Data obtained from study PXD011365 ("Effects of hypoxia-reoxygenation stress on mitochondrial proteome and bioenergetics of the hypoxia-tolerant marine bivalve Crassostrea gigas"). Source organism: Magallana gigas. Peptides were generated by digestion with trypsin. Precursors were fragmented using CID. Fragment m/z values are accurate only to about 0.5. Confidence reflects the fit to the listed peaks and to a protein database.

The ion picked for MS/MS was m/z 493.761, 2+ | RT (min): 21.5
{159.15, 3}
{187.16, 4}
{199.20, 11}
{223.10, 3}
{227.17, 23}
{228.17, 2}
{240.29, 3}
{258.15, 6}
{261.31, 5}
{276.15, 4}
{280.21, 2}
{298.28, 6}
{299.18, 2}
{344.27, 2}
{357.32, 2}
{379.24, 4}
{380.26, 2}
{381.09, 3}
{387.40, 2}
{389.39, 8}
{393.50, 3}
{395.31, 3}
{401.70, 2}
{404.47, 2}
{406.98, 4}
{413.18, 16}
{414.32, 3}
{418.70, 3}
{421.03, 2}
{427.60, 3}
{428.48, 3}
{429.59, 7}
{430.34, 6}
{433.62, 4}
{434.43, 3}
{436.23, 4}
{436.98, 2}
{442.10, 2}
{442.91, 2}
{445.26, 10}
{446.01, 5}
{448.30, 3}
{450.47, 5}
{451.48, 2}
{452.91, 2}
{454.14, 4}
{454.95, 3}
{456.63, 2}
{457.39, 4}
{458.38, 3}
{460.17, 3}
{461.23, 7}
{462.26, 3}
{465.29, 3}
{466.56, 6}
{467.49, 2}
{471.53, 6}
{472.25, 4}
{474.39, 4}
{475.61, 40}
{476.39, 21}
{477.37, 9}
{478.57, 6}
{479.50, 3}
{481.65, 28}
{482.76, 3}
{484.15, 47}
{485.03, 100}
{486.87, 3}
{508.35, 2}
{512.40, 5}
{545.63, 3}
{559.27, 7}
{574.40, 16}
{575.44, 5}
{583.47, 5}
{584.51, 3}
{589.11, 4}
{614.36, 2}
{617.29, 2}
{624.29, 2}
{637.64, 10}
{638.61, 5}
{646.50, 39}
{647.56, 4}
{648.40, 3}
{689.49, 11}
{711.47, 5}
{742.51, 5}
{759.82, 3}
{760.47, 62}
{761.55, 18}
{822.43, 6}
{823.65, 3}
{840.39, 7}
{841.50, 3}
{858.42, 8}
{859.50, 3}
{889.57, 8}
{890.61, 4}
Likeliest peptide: PEADVAKEK [near certain]
Modifications: none
Theoretical neutral mass: 985.5080 Da
Intensity explained: 43%
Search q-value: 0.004
Neutral mass: 985.507 Da
Residues whose order the peaks leave open: V5-K7
Assigned peaks: y2 = 276.15 | y5 = 574.40 | y6 = 689.49 | y7 = 760.47 | y8 = 889.57 | y8^2 = 445.26 | b2 = 227.17 | b3 = 298.28 | b4 = 413.18 | b7 = 711.47 | b8 = 840.39 | y7-H2O = 742.51 | b3-H2O = 280.21 | b4-H2O = 395.31 | b8-H2O = 822.43 | a2 = 199.20 | precursor-H2O^2 = 485.03 | b4 iso1 = 414.32 | y5 iso1 = 575.44 | y7 iso1 = 761.55 | b8 iso1 = 841.50 | y8 iso1 = 890.61